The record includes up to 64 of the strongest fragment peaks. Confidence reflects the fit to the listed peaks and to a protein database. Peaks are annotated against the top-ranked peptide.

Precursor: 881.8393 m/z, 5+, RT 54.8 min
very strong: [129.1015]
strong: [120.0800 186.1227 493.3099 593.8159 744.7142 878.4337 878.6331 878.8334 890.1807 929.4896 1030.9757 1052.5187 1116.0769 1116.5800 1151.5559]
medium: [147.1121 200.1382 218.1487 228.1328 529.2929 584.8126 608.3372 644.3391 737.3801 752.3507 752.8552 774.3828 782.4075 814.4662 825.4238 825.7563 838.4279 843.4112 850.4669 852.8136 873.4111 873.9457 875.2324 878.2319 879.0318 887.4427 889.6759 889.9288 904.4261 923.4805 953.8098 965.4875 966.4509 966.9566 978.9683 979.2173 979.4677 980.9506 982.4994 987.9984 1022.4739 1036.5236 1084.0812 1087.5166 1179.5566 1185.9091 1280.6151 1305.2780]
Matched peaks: {"y1 +K": 147.1121, "y2 +A": 218.1487, "y4 +FK": 493.3099, "y5 +D": 608.3372, "y6 +E": 737.3801, "y7 +I": 850.4669, "y8 +D": 965.4875, "y9 +A": 1036.5236, "y10 +D": 1151.5559, "y13²⁺ +SHQ": 752.3507, "y15²⁺ +LE": 873.4111, "y16²⁺ +W": 966.4509, "y17²⁺ +E": 1030.9757, "y18²⁺ +I": 1087.5166, "y21²⁺ +EEK": 1280.6151, "b15²⁺": 838.4279, "b16²⁺ +A": 873.9457, "b17²⁺ +V": 923.4805, "b18²⁺ +E": 987.9984, "b19²⁺ +E": 1052.5187, "b20³⁺ +K": 744.7142, "b21³⁺ +I": 782.4075, "b22³⁺ +E": 825.4238, "b23³⁺ +W": 887.4427, "b31³⁺": 1185.9091, "y1-H2O": 129.1015, "y2-H2O": 200.1382, "y17-NH3²⁺": 1022.4739, "b18-H2O²⁺": 978.9683, "b18-NH3²⁺": 979.4677, "parent-H2O⁵⁺": 878.2319, "parent-NH3⁵⁺": 878.4337, "int. GK": 186.1227, "immonium F": 120.0800, "y13²⁺+i": 752.8552, "b22³⁺+i": 825.7563, "parent-NH3⁵⁺+i": 878.6331, "parent-NH3⁵⁺+2i": 878.8334, "parent-NH3⁵⁺+3i": 879.0318, "y16²⁺+i": 966.9566}
Best candidate: (ac)-LGGKLSSEDKETMEKAVEEKIEWLESHQDADIEDFKAK
Match probability: 75%
Not ruled out: LGGKLSSEDKETMEK(ac)AVEEKIEWLESHQDADIEDFKAK (prob. 10%); LGGKLSSEDK(ac)ETMEKAVEEKIEWLESHQDADIEDFKAK (prob. 10%)
The fragments leave the site open.
Organism: Homo sapiens

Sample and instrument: Taxon: Homo sapiens. The sample: clinical group: histologically normal; time: fetal; material: heart; extract: basic reversed-phase peptide fractionation; method: basic reversed-phase fractionation, LTQ Orbitrap Elite; fraction: 19. The peptides come from proteins digested with trypsin. Frag. method: HCD.